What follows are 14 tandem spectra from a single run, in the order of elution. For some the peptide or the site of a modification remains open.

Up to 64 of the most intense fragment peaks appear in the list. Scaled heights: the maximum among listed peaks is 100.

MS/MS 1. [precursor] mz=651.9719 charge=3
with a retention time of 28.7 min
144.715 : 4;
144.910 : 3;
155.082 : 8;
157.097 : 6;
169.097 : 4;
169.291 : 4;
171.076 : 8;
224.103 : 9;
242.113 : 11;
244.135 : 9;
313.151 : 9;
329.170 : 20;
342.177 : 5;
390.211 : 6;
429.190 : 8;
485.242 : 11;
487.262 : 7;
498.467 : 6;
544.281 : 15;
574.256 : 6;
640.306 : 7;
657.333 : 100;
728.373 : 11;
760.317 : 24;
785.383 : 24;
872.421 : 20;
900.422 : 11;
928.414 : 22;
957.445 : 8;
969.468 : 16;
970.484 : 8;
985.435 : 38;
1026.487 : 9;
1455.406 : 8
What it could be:
  SGDRGETGPAGPSGAP[+15.9949]GPAGSR - fairly confident
Precursor mass error: +0.1 ppm | Bonds covered: 11 of 21 | Source protein: Collagen alpha-1(III) chain (COL3A1, P04258) | Residues: 905-926 | Taxon: Bos taurus | Measured neutral mass: 1952.894 Da | Order not shown by the fragments: S1-G8, A19-R22
Peak annotations: y4 (390.211) | y5 (487.262) | y5^2 (244.135) | y6 (544.281) | y7 (657.333) | y7^2 (329.170) | y8 (728.373) | y9 (785.383) | y10 (872.421) | y11 (969.468) | y11^2 (485.242) | y12 (1026.487) | b8 (760.317) | b9^2 (429.190) | b10 (928.414) | b11 (985.435) | y7-NH3 (640.306) | a10 (900.422) | int GP (155.082) | int PA (169.097) | int P[+15.9949]G (171.076) | int GPS-H2O (224.103) | int GPS (242.113) | int AGPS (313.151)

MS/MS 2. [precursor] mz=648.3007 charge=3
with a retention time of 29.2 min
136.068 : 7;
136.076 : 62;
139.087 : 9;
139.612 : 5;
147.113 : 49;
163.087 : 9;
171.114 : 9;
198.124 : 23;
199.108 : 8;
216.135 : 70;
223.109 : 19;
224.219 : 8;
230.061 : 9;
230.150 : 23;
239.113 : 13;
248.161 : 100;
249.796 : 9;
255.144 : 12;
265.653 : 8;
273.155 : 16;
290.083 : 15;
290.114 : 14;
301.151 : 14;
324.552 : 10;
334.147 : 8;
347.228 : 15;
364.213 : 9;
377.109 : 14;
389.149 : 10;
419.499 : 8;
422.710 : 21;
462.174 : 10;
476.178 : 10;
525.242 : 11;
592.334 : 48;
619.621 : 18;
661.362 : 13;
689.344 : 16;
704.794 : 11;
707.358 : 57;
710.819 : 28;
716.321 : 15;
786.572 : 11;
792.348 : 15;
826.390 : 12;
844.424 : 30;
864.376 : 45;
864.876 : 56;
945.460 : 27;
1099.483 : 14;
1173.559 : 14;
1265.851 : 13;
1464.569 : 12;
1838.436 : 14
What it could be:
  SKGSYSC[+57.0215]EVTHDGSTVTK - leaning
Measured neutral mass: 1941.880 Da
Peak annotations: y1 (147.113) | y2 (248.161) | y3 (347.228) | y6 (592.334) | y7 (707.358) | y8 (844.424) | y8^2 (422.710) | y9 (945.460) | y11 (1173.559) | y13^2 (710.819) | y14^2 (792.348) | y16^2 (864.376) | b2 (216.135) | b3 (273.155) | b10 (1099.483) | b13^2 (704.794) | y2-H2O (230.150) | y7-H2O (689.344) | y8-H2O (826.390) | b2-H2O (198.124) | b2-NH3 (199.108) | b3-H2O (255.144) | int TH (239.113) | int C[+57.0215]E (290.083) | int SC[+57.0215]E (377.109) | int C[+57.0215]EV (389.149) | int SC[+57.0215]EV (476.178) | imm Y (136.076) | y16^2 M+1 (864.876)

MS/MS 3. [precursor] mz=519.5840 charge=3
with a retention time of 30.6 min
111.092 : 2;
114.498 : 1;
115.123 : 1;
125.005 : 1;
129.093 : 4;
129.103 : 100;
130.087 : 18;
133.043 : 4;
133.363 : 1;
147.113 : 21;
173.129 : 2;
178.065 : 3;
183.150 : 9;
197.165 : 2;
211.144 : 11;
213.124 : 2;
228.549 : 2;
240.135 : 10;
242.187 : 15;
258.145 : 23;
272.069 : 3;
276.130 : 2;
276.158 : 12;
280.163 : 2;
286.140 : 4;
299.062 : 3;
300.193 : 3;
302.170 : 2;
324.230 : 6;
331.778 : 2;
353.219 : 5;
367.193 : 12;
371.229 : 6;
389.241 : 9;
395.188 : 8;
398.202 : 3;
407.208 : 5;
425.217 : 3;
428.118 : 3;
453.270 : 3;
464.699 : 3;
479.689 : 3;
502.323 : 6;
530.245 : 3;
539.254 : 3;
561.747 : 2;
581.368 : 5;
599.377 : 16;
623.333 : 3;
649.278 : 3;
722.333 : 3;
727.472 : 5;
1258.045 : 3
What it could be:
  LKEC[+57.0215]C[+57.0215]DKPLLEK plus an aluminium ion in place of three protons (+23.958 Da), site not determined - fairly confident
Source protein: Albumin (ALB, P02769) | Residues: 298-309 | Taxon: Bos taurus | Measured neutral mass: 1555.730 Da
Peak annotations: y1 (147.113) | y2 (276.158) | y3 (389.241) | y4 (502.323) | y5 (599.377) | y5^2 (300.193) | y6 (727.472) | y11^2 (722.333) | b2 (242.187) | b3 (395.188) | b7^2 (479.689) | y1-H2O (129.103) | y1-NH3 (130.087) | y2-H2O (258.145) | y3-H2O (371.229) | y5-H2O (581.368) | y10-H2O^2 (649.278) | a3 (367.193) | int PL-CO (183.150) | int PL (211.144) | int PLL (324.230) | int PLLE (453.270) | imm C(cam) (133.043)

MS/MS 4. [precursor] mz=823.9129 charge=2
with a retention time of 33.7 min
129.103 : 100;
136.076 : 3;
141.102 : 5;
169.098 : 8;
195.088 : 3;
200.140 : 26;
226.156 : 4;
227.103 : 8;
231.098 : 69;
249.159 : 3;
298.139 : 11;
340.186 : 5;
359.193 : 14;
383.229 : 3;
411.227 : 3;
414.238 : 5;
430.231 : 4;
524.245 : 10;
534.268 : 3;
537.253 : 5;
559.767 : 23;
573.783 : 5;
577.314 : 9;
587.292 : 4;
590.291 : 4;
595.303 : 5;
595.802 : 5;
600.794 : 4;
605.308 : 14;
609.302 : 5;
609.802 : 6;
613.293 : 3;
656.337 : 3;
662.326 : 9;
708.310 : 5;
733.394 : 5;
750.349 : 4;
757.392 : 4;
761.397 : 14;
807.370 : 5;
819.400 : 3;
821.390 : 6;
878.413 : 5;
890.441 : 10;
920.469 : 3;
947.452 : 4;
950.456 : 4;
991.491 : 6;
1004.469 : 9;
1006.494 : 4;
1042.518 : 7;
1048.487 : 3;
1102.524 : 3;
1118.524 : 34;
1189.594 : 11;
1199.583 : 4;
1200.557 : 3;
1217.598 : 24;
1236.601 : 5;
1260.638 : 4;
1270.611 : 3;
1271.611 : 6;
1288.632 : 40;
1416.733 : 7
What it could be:
  APELGHGVEGGNVAKPD - confident
Precursor mass error: +3.2 ppm | Bonds covered: 13 of 16 | Source protein: Hemopexin (HPX, Q3SZV7) | Residues: 29-45 | Taxon: Bos taurus | Measured neutral mass: 1645.811 Da | Order not shown by the fragments: A1-P2, G11-N12, P16-D17
Peak annotations: y2 (231.098) | y3 (359.193) | y4 (430.231) | y8 (757.392) | y11 (1042.518) | y12^2 (590.291) | y13 (1236.601) | b2 (169.098) | b3 (298.139) | b4 (411.227) | b6 (605.308) | b7 (662.326) | b8 (761.397) | b9 (890.441) | b10 (947.452) | b12 (1118.524) | b12^2 (559.767) | b13 (1217.598) | b13^2 (609.302) | b14 (1288.632) | b15 (1416.733) | y13-H2O^2 (609.802) | b6-H2O (587.292) | b13-H2O (1199.583) | b13-NH3 (1200.557) | b13-NH3^2 (600.794) | b14-H2O (1270.611) | b14-NH3 (1271.611) | a2 (141.102) | a4 (383.229) | a6 (577.314) | a13 (1189.594) | a14 (1260.638) | int GH (195.088) | int AK (200.140) | int KP (226.156) | int PE (227.103) | int PEL (340.186) | int PELGH (534.268)

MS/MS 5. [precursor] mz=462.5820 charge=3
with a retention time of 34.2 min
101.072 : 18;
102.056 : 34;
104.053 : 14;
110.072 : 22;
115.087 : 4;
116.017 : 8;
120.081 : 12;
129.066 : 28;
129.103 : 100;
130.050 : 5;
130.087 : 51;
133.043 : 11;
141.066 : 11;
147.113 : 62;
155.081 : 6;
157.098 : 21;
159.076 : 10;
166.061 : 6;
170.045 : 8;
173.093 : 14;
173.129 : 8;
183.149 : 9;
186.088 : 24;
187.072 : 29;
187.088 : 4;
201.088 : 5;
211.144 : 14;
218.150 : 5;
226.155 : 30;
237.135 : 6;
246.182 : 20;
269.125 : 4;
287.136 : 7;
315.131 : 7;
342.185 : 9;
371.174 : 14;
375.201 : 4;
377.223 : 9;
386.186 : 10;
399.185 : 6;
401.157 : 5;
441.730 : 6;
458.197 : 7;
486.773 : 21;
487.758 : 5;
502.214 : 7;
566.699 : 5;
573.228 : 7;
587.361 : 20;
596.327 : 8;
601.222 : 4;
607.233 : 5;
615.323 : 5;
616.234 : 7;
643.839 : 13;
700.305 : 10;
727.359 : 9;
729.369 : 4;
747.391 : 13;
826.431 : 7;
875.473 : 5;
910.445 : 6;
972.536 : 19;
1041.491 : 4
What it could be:
  VGAGEPKC[+57.0215]PLMVK - confident
Precursor mass error: +2.5 ppm | Bonds covered: 8 of 12 | Source protein: Transthyretin (TTR, O46375) | Residues: 23-35 | Taxon: Bos taurus | Measured neutral mass: 1384.724 Da | Order not shown by the fragments: A3-E5, P6-K7, P9-L10
Peak annotations: y1 (147.113) | y2 (246.182) | y3 (377.223) | y5 (587.361) | y6 (747.391) | y8 (972.536) | y8^2 (486.773) | y11^2 (615.323) | y12^2 (643.839) | b2 (157.098) | y1-NH3 (130.087) | a2 (129.103) | int GA-CO (101.072) | int GA (129.066) | int GE-CO (159.076) | int PL-CO (183.149) | int GAG (186.088) | int GE (187.072) | int PL (211.144) | int PK (226.155) | int GAGE (315.131) | int PLM (342.185) | int C[+57.0215]PL (371.174) | int PKC[+57.0215] (386.186) | int C[+57.0215]PLM (502.214) | int PKC[+57.0215]PL (596.327) | imm E (102.056) | imm M (104.053) | imm C(cam) (133.043)

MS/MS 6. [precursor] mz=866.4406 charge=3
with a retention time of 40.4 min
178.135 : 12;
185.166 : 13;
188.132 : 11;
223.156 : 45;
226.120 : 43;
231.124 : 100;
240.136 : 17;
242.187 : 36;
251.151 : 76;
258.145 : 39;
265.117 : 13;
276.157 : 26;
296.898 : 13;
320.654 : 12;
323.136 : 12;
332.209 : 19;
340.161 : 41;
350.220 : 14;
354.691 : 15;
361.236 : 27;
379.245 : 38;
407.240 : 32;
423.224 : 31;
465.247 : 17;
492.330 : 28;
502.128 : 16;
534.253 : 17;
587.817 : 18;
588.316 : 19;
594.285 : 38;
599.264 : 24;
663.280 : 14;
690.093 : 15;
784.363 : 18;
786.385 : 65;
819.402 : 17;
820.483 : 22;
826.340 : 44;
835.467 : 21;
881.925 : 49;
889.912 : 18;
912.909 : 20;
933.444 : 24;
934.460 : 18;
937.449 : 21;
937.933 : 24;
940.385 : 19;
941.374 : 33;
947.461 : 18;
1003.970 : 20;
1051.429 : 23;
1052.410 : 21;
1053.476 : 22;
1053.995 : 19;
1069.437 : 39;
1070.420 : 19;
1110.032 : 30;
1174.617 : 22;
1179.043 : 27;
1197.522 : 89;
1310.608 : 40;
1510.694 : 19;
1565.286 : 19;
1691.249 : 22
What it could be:
  LKHLVDEPQNLIKQN[+0.9840]C[+57.0215]DQFEK - leaning
  LKHLVDEPQNLIKQ[+0.9840]NC[+57.0215]DQFEK - doubtful
Positional isomers that this scan does not fully resolve.
Source protein: Albumin (ALB, P02769) | Residues: 400-420 | Taxon: Bos taurus | Measured neutral mass: 2596.300 Da
Peak annotations for the leading candidate: y2 (276.157) | y3 (423.224) | y6 (826.340) | y7 (941.374) | y8 (1069.437) | y9 (1197.522) | y9^2 (599.264) | y10 (1310.608) | y14^2 (881.925) | y16^2 (1003.970) | y18^2 (1110.032) | b2 (242.187) | b3 (379.245) | b4 (492.330) | b7 (835.467) | b10 (1174.617) | b10^2 (587.817) | y2-H2O (258.145) | y4-NH3 (534.253) | y8-H2O (1051.429) | y8-NH3 (1052.410) | y15-H2O^2 (937.449) | y15-NH3^2 (937.933) | b3-H2O (361.236) | int HL-CO (223.156) | int PQ (226.120) | int HL (251.151) | int PQN (340.161) | int HLV (350.220) | int HLVD (465.247) | b10^2 M+1 (588.316)

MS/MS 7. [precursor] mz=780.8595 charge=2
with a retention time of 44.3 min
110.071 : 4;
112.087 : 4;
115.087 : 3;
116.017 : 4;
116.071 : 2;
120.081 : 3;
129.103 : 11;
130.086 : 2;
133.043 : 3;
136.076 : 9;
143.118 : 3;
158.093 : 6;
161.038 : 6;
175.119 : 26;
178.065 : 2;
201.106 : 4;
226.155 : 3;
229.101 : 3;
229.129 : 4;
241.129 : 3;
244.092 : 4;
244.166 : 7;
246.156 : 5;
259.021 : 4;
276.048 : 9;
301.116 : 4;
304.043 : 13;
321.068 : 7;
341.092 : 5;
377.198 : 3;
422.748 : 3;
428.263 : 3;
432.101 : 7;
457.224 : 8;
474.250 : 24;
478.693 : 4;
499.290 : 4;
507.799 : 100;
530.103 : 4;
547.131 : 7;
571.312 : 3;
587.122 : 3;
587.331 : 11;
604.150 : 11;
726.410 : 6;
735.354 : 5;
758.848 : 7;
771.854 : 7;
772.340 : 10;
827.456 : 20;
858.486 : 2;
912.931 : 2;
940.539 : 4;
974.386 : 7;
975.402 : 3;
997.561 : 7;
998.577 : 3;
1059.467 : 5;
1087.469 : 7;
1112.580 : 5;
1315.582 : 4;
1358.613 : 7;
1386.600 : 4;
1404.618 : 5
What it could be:
  C[+57.0215]C[+57.0215]Q[-17.0265]DGLTRLPMAR - leaning
Measured neutral mass: 1559.704 Da
Peak annotations: y1 (175.119) | y2 (246.156) | y3 (377.198) | y4 (474.250) | y5 (587.331) | y7^2 (422.748) | y9^2 (507.799) | b2 (321.068) | b3 (432.101) | b4 (547.131) | b5 (604.150) | b8 (974.386) | b9 (1087.469) | b12 (1386.600) | y1-NH3 (158.093) | y2-NH3 (229.129) | y4-NH3 (457.224) | y6-NH3 (726.410) | y7-NH3 (827.456) | y8-NH3 (940.539) | y9-NH3 (997.561) | y9-NH3^2 (499.290) | y10-NH3 (1112.580) | b4-NH3 (530.103) | b5-NH3 (587.122) | b8-H2O^2 (478.693) | a1 (133.043) | a9 (1059.467) | a12 (1358.613) | precursor-H2O^2 (771.854) | precursor-NH3^2 (772.340) | int PM-CO (201.106) | int PM (229.101) | int GLTR (428.263) | imm R-NH3 (112.087)

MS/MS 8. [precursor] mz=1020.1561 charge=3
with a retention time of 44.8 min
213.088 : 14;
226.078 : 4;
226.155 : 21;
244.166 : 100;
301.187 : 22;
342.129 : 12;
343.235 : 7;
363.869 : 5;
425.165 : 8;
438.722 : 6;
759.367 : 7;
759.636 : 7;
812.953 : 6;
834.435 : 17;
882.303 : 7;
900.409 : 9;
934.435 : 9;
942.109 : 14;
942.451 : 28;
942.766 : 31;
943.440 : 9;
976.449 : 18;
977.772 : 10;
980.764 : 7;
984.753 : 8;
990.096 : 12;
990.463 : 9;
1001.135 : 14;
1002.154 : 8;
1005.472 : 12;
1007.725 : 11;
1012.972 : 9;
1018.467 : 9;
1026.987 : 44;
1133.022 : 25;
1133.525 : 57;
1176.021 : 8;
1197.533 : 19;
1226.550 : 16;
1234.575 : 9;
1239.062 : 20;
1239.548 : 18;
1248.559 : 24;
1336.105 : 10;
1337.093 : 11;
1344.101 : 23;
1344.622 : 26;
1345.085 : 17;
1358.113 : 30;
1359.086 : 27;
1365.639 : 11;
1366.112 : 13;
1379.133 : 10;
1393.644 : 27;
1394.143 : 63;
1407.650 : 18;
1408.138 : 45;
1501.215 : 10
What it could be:
  LADSSSRSHDSQERVTEGSPTGSVDTKPK - doubtful
  GDTGPPGPQGLQGLPGTSGPPGENGKPGEPGPK with an aluminium ion in place of three protons (+23.958 Da); the site is not settled - doubtful
More than one peptide fits the precursor and some of the fragments.
Measured neutral mass: 3057.446 Da
Peak annotations for the leading candidate: y2 (244.166) | b17^2 (943.440) | b26^2 (1344.101) | b27^2 (1408.138) | y2-H2O (226.155) | b17-H2O^2 (934.435)

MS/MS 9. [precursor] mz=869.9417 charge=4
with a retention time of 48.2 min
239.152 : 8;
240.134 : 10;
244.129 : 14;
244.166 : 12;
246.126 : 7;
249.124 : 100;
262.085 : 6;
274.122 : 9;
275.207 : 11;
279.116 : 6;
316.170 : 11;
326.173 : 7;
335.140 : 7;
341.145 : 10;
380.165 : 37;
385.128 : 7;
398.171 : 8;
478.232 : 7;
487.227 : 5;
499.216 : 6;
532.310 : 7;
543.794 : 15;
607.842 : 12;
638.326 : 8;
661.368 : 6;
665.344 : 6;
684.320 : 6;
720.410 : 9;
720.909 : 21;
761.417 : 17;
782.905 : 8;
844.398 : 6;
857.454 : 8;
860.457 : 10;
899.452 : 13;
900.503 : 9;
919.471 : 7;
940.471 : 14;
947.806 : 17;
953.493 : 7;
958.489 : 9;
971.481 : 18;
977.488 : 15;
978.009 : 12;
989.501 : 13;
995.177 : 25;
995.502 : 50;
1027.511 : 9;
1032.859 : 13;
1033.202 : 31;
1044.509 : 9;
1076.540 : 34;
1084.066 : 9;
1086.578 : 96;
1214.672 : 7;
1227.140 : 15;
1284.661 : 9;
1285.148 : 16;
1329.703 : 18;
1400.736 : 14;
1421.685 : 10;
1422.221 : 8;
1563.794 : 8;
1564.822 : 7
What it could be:
  TFMLAASWN[+0.9840]GTKNVGVSFYADKPEVTQEQKK via the M+1 peak - leaning
  TFMLAASWNGTKNVGVSFYADKPEVTQEQKK via the M+2 peak - doubtful
Deamidation and a 13C precursor both add about 1 Da.
Measured neutral mass: 3475.738 Da (M+1 peak)
Peak annotations for the leading candidate: y2 (275.207) | y4 (532.310) | y6 (761.417) | y9 (1086.578) | y9^2 (543.794) | y10 (1214.672) | y10^2 (607.842) | y11 (1329.703) | y12 (1400.736) | y13 (1563.794) | y15^2 (899.452) | y17^2 (977.488) | y19^2 (1084.066) | y22^2 (1227.140) | y23^2 (1284.661) | y25^3 (947.806) | y26^3 (971.481) | y27^3 (995.177) | y28^3 (1032.859) | y29^3 (1076.540) | b2 (249.124) | b3 (380.165) | y16-NH3^2 (940.471) | int DK (244.129) | int FM (279.116) | int MLA (316.170) | int PEV (326.173) | int SFY (398.171) | int YADK (478.232) | int PEVTQE (684.320) | y28^3 M+1 (1033.202)

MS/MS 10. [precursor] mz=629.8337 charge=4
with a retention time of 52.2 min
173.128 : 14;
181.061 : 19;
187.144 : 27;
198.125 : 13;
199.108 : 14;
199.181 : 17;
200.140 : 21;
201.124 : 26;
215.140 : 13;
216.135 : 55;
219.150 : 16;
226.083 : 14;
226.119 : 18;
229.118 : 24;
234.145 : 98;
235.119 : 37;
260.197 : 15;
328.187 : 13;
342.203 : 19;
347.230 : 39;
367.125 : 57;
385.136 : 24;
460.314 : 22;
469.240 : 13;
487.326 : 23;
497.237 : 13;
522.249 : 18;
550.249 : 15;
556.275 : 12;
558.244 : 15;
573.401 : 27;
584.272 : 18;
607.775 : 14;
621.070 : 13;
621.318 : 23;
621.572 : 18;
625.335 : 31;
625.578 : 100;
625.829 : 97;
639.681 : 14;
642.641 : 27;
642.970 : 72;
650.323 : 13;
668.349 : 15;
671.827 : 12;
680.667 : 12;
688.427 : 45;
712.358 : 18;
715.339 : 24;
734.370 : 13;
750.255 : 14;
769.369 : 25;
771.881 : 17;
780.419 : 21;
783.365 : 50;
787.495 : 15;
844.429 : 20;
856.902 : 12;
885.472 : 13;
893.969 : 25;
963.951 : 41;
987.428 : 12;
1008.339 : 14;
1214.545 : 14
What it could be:
  QN[+0.9840]GTLSKVESDREHFVDLLLSK - doubtful
Measured neutral mass: 2515.306 Da
Peak annotations: y2 (234.145) | y3 (347.230) | y4 (460.314) | y5 (573.401) | y6 (688.427) | y7 (787.495) | y15^2 (893.969) | y2-H2O (216.135) | b2-H2O (226.083) | b4-NH3 (385.136) | b5-H2O (497.237) | b6-H2O (584.272) | b7-H2O (712.358) | b14-NH3^2 (783.365) | b15-NH3^2 (856.902) | b17-NH3^2 (963.951) | precursor-H2O^4 (625.335) | precursor-NH3^4 (625.578) | int LS-CO (173.128) | int TL-CO (187.144) | int LS (201.124) | int TL (215.140) | int VE (229.118) | int VDL (328.187) | int DLL (342.203) | precursor-NH3^4 M+1 (625.829)

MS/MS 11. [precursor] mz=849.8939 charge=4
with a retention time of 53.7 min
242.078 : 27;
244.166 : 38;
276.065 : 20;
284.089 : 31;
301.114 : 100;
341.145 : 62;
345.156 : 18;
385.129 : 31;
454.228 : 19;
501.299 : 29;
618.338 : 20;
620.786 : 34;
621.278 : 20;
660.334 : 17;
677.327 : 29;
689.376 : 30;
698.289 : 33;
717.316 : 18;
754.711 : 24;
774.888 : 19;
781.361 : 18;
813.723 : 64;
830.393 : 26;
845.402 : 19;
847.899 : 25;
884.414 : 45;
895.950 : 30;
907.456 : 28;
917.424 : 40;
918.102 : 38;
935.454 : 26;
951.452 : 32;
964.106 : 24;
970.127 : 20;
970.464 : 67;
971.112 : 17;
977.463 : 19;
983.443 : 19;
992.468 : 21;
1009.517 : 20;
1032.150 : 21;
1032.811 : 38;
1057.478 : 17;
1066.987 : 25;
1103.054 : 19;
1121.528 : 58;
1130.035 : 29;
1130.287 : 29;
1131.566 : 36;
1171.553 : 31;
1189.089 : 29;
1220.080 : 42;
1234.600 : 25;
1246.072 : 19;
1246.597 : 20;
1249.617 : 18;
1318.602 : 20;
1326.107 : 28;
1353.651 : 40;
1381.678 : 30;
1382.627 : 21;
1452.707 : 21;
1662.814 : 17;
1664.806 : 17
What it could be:
  NGEWGTVC[+57.0215]DDGWNLKDVEVVC[+57.0215]RELGC[+57.0215]GAAK via the M+2 peak - leaning
  NGEWGTVC[+57.0215]DDGWN[+0.9840]LKDVEVVC[+57.0215]RELGC[+57.0215]GAAK via the M+1 peak - doubtful
Deamidation and a 13C precursor both add about 1 Da.
Source protein: CD5 molecule like (CD5L, A6QNW7) | Residues: 42-71 | Taxon: Bos taurus | Measured neutral mass: 3395.546 Da (M+2 peak)
Peak annotations for the leading candidate: y10 (1121.528) | y12^2 (660.334) | y15 (1662.814) | y16^2 (895.950) | y18^2 (1009.517) | y22^2 (1246.072) | y23^2 (1326.107) | y23^3 (884.414) | y24^3 (917.424) | y26^3 (970.127) | y27^3 (1032.150) | b3 (301.114) | b3-NH3 (284.089) | int WGT (345.156) | y26^3 M+1 (970.464)

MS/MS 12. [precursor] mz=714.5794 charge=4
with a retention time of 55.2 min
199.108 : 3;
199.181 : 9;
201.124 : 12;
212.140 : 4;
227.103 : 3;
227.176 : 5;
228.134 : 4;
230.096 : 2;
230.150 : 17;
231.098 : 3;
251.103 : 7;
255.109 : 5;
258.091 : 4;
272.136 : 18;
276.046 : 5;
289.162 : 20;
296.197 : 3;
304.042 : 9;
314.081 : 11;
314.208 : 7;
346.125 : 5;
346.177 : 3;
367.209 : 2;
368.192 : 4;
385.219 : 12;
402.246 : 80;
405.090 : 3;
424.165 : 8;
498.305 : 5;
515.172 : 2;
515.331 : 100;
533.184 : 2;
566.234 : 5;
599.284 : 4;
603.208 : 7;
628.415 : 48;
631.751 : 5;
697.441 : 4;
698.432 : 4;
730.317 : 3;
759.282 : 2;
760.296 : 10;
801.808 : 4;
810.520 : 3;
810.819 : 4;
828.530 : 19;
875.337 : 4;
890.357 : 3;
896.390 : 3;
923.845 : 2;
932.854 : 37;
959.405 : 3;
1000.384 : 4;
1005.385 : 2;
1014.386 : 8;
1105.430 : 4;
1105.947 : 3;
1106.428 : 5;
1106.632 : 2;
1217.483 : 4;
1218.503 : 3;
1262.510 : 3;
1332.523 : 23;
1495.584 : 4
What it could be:
  C[+39.9949]C[+57.0215]TKPESERMPC[+57.0215]TEDYLSLILNR - fairly confident
Precursor mass error: +4.4 ppm | Bonds covered: 15 of 22 | Source protein: Albumin (ALB, P02769) | Residues: 460-482 | Taxon: Bos taurus | Measured neutral mass: 2854.288 Da | Order not shown by the fragments: C1-C2, P5-E6, S7-R9, P11-C12, L17-S18, N22-R23
Peak annotations: y2 (289.162) | y3 (402.246) | y4 (515.331) | y5 (628.415) | y7 (828.530) | y9 (1106.632) | b2 (304.042) | b3 (405.090) | b4 (533.184) | b6 (759.282) | b9^2 (566.234) | b10 (1262.510) | b10^2 (631.751) | b12^2 (760.296) | b13^2 (810.819) | b14^2 (875.337) | b15^2 (932.854) | b16^2 (1014.386) | y2-NH3 (272.136) | y3-NH3 (385.219) | y4-NH3 (498.305) | y6-H2O (697.441) | y7-H2O (810.520) | b4-H2O (515.172) | b4-H2O^2 (258.091) | b13-H2O^2 (801.808) | b15-H2O^2 (923.845) | b16-H2O^2 (1005.385) | b18-H2O^2 (1105.430) | a2 (276.046) | int PE-CO (199.108) | int LI-CO (199.181) | int LS (201.124) | int TK-H2O (212.140) | int PE (227.103) | int LI (227.176) | int LN (228.134) | int TK (230.150) | int TE (231.098) | int LSL-H2O (296.197) | int LSL (314.208) | int ESE (346.125) | int PC[+57.0215]TED (603.208) | int PESERM (730.317)

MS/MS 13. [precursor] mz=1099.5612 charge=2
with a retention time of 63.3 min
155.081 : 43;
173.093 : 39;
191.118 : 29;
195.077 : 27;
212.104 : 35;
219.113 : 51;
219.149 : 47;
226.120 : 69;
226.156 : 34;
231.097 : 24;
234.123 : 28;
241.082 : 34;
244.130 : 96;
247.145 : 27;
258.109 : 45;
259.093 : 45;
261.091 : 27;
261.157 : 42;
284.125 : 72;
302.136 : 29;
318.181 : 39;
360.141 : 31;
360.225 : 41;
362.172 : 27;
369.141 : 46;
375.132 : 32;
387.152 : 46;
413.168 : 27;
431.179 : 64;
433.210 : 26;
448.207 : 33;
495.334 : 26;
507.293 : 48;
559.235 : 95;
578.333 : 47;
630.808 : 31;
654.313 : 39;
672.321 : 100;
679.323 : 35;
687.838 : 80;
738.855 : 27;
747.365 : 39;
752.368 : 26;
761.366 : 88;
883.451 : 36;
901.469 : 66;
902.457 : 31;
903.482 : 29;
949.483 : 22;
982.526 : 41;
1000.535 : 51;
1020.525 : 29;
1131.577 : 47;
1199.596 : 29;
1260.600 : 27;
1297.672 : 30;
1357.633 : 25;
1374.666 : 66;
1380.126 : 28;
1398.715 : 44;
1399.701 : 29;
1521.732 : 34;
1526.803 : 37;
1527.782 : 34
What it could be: not identified
Measured neutral mass: 2197.108 Da

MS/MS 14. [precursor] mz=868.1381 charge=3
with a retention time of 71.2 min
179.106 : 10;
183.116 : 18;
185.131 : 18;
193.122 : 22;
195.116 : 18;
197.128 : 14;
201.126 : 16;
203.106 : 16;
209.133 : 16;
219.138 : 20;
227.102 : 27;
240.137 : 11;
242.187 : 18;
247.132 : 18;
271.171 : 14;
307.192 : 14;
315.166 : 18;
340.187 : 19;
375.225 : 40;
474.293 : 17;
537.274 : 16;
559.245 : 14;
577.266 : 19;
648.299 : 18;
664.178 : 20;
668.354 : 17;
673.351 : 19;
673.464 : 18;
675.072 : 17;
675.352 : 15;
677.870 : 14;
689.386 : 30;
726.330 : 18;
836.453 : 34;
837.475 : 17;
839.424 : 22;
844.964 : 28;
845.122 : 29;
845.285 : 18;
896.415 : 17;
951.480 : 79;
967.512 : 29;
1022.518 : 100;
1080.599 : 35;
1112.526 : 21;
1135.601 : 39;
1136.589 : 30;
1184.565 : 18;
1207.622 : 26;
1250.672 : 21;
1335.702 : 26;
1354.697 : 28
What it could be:
  LKPELAGEELWSLLADFTNVVEK via the M+1 peak - confident
Bonds covered: 10 of 22 | Source protein: Afamin (AFM, G3MYZ3) | Residues: 557-579 | Taxon: Bos taurus | Measured neutral mass: 2601.392 Da (M+1 peak) | Order not shown by the fragments: L1-K2, P3-E9, W11-L13, T18-N19, V21-K23
Peak annotations: y3 (375.225) | y4 (474.293) | y6 (689.386) | y7 (836.453) | y8 (951.480) | y9 (1022.518) | y10 (1135.601) | b2 (242.187) | b9 (967.512) | b10 (1080.599) | int TNV (315.166) | int PEL (340.187)

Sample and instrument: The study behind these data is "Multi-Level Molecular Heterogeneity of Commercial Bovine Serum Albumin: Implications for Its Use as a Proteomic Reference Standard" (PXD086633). organism=Bos taurus. Conditions of this sample: material: commercial serum albumin preparation; commercial source: VWR; extract: reduced, carbamidomethylated, trypsin digest. Protein digestion was performed with trypsin. Instrument and fragmentation method: Q Exactive, HCD.